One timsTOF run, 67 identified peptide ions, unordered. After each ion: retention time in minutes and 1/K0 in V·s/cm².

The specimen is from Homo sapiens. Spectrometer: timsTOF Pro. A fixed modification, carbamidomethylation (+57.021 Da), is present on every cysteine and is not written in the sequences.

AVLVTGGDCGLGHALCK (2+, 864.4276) RT 47.8 min; 1/K0 = 1.194
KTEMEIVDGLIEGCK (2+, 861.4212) RT 68.2 min; 1/K0 = 1.107
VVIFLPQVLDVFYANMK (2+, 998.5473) RT 111.1 min; 1/K0 = 1.204
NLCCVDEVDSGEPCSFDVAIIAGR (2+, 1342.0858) RT 80.9 min; 1/K0 = 1.330
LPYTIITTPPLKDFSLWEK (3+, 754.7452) RT 94.9 min; 1/K0 = 0.923
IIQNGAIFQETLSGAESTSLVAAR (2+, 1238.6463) RT 85.0 min; 1/K0 = 1.319
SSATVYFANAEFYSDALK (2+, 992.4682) RT 77.6 min; 1/K0 = 1.214
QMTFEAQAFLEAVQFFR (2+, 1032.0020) RT 108.9 min; 1/K0 = 1.169
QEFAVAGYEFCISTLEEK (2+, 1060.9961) RT 85.7 min; 1/K0 = 1.224
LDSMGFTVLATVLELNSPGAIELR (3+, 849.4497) RT 111.6 min; 1/K0 = 0.995
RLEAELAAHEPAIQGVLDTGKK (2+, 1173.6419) RT 52.9 min; 1/K0 = 1.319
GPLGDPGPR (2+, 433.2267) RT 14.2 min; 1/K0 = 0.790
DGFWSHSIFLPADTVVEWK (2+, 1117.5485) RT 98.6 min; 1/K0 = 1.259
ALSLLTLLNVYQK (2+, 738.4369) RT 100.1 min; 1/K0 = 1.054
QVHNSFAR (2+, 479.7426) RT 3.3 min; 1/K0 = 0.827
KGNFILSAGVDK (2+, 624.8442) RT 39.7 min; 1/K0 = 0.945
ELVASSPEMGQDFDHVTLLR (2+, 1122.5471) RT 71.4 min; 1/K0 = 1.316
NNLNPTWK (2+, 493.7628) RT 31.6 min; 1/K0 = 0.836
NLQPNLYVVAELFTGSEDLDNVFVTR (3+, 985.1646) RT 111.3 min; 1/K0 = 1.056
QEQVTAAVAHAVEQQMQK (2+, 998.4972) RT 58.7 min; 1/K0 = 1.283
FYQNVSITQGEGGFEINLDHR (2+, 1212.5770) RT 68.6 min; 1/K0 = 1.330
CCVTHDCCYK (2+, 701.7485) RT 15.9 min; 1/K0 = 0.977
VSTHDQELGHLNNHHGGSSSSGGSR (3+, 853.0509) RT 15.8 min; 1/K0 = 1.007
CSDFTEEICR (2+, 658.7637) RT 41.0 min; 1/K0 = 0.947
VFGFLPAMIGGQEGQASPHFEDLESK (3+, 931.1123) RT 87.8 min; 1/K0 = 1.074
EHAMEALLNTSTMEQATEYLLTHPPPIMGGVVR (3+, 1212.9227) RT 106.1 min; 1/K0 = 1.326
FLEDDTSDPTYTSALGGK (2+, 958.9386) RT 58.3 min; 1/K0 = 1.144
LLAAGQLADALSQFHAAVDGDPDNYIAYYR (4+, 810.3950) RT 100.8 min; 1/K0 = 1.050
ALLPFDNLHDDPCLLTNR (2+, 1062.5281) RT 73.5 min; 1/K0 = 1.250
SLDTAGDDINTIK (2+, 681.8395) RT 43.0 min; 1/K0 = 0.952
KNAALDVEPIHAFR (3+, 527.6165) RT 45.5 min; 1/K0 = 0.855
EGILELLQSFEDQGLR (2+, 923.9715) RT 108.0 min; 1/K0 = 1.149
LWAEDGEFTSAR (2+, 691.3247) RT 51.5 min; 1/K0 = 0.972
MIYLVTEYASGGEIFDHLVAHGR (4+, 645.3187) RT 87.2 min; 1/K0 = 0.914
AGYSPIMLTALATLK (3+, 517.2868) RT 92.4 min; 1/K0 = 0.857
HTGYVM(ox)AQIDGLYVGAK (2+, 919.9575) RT 53.3 min; 1/K0 = 1.174
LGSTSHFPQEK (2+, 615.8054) RT 22.1 min; 1/K0 = 0.921
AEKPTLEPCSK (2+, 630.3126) RT 19.7 min; 1/K0 = 0.915
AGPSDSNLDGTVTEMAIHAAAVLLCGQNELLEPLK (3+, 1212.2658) RT 113.0 min; 1/K0 = 1.169
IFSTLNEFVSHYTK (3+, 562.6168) RT 69.2 min; 1/K0 = 0.860
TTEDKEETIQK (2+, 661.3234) RT 11.2 min; 1/K0 = 0.943
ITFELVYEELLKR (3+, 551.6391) RT 88.8 min; 1/K0 = 0.852
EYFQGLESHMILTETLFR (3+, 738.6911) RT 90.4 min; 1/K0 = 0.915
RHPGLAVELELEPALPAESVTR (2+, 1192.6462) RT 68.2 min; 1/K0 = 1.323
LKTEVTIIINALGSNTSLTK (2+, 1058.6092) RT 80.6 min; 1/K0 = 1.257
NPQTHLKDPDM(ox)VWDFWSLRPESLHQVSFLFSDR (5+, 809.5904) RT 92.7 min; 1/K0 = 0.998
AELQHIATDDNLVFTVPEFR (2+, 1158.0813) RT 80.2 min; 1/K0 = 1.294
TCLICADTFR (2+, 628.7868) RT 52.2 min; 1/K0 = 0.946
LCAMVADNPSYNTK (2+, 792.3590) RT 40.5 min; 1/K0 = 1.037
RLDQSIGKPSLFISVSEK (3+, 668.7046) RT 56.2 min; 1/K0 = 0.910
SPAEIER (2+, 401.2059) RT 15.5 min; 1/K0 = 0.769
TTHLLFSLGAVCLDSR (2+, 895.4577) RT 75.3 min; 1/K0 = 1.142
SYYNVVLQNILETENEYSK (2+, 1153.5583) RT 94.9 min; 1/K0 = 1.252
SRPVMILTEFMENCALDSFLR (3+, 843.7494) RT 104.5 min; 1/K0 = 0.963
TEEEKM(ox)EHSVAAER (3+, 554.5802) RT 12.6 min; 1/K0 = 0.828
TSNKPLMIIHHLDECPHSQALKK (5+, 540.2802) RT 36.1 min; 1/K0 = 0.840
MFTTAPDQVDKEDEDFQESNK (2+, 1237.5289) RT 47.8 min; 1/K0 = 1.263
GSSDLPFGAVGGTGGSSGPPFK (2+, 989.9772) RT 74.0 min; 1/K0 = 1.177
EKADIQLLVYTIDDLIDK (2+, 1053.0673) RT 105.4 min; 1/K0 = 1.235
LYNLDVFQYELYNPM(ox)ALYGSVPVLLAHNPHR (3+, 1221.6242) RT 102.4 min; 1/K0 = 1.209
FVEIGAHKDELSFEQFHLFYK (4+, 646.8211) RT 73.9 min; 1/K0 = 0.925
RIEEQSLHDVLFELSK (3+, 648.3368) RT 66.4 min; 1/K0 = 0.884
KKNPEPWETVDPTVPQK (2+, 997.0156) RT 41.6 min; 1/K0 = 1.166
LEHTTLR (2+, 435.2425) RT 11.6 min; 1/K0 = 0.807
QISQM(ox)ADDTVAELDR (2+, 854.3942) RT 46.4 min; 1/K0 = 1.069
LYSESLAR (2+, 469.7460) RT 30.1 min; 1/K0 = 0.835
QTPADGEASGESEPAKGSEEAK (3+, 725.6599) RT 20.6 min; 1/K0 = 0.934